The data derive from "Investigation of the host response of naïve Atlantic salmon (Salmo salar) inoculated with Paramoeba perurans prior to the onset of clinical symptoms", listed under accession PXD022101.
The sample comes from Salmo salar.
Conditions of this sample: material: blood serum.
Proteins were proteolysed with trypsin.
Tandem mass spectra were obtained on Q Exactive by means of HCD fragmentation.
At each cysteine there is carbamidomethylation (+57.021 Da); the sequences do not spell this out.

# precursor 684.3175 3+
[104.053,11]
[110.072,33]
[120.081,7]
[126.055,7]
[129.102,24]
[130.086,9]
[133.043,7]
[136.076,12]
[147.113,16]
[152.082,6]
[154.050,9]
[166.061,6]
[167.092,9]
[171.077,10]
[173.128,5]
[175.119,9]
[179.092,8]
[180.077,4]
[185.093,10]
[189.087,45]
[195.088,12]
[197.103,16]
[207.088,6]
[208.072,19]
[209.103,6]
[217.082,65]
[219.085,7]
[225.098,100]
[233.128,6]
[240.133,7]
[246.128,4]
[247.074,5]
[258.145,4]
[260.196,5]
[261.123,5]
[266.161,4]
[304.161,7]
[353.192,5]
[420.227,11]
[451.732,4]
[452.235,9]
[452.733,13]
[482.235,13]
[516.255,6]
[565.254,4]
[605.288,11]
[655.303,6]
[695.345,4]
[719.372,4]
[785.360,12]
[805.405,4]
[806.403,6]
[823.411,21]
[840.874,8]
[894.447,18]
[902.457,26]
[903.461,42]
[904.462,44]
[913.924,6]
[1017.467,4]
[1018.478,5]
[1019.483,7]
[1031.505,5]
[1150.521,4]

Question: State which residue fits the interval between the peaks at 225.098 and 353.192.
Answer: Here the gap is 128.094, a match for lysine (K) with its residue mass of 128.095.

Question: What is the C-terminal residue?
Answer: It is lysine (K).

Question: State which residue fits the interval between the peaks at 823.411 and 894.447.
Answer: The two peaks differ by 71.036; this matches alanine (A), residue mass 71.037.

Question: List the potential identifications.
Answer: SHKEPYYDHAGAFQCLK
P(correct): 99%
Next best: n/a

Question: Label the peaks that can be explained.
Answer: 225.10 b2 | 110.07 immonium H | 129.10 y1-H2O | 823.41 y7 | 894.45 y8 | 147.11 y1 | 197.10 a2 | 482.24 b4 | 785.36 y13²⁺ | 136.08 immonium Y | 420.23 y3 | 130.09 y1-NH3 | 840.87 y14-H2O²⁺ | 133.04 immonium C(cam) | 120.08 immonium F | 207.09 b2-H2O | 913.92 y15²⁺ | 516.26 y9²⁺ | 655.30 y11²⁺ | 260.20 y2 | 353.19 b3 | 1031.51 y9 | 565.25 y10-NH3²⁺

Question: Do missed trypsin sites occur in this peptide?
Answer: 1 missed: after K3.

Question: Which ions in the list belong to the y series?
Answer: y1, y2, y3, y7, y8, y9, y11, y13 and y15.